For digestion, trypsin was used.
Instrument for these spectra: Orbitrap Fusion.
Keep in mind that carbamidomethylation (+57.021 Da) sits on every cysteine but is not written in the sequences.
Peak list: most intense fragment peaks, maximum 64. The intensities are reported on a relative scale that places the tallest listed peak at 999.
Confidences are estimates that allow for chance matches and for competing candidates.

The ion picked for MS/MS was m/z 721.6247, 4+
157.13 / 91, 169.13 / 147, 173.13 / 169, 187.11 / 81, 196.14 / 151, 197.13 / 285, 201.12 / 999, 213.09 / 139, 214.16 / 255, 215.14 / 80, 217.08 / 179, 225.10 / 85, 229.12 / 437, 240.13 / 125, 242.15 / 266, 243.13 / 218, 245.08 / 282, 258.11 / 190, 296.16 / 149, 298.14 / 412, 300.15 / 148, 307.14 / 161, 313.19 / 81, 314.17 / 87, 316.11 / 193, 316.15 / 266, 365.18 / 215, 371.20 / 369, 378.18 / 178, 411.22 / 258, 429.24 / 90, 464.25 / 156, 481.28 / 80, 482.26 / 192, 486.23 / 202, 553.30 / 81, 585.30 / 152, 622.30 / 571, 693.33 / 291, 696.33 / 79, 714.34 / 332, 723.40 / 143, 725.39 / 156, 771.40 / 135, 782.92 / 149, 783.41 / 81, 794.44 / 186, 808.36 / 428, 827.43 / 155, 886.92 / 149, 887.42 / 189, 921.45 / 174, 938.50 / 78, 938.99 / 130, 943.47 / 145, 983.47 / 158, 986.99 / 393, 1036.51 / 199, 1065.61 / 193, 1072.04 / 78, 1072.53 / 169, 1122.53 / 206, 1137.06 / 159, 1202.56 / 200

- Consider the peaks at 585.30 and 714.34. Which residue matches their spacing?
  The separation is 129.04, consistent with glutamate (E) at residue mass 129.04.

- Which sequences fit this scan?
  QLASVLEAVSLAERDVPDYLEVDHSK
Probability correct: 99%

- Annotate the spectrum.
  a2 = 214.16 | b2 = 242.15 | b3-NH3 = 296.16 | EAV internal = 300.15 | b3 = 313.19 | LEA internal = 314.17 | y3 = 371.20 | b5-H2O = 481.28 | b5-NH3 = 482.26 | y4 = 486.23 | y5 = 585.30 | y6-H2O = 696.33 | y6 = 714.34 | b7-H2O = 723.40 | b14-H2O++ = 725.39 | b15-H2O++ = 782.92 | b15-NH3++ = 783.41 | b8-H2O = 794.44 | y7 = 827.43 | y15++ = 886.92 | y15++ iso1 = 887.42 | b18-H2O++ = 938.50 | b18-NH3++ = 938.99 | y16++ = 943.47 | y17++ = 986.99 | y18++ = 1036.51 | y19++ = 1072.04 | y10 = 1202.56
Likely also present: DLSILDAALQNSLDAPFACK (3+), giving b2 = 229.12 | y2 = 307.14 | b3 = 316.15 | y3 = 378.18 | b4 = 429.24 | y5 = 622.30 | y7 = 808.36 | y8 = 921.45 | y10 = 1122.53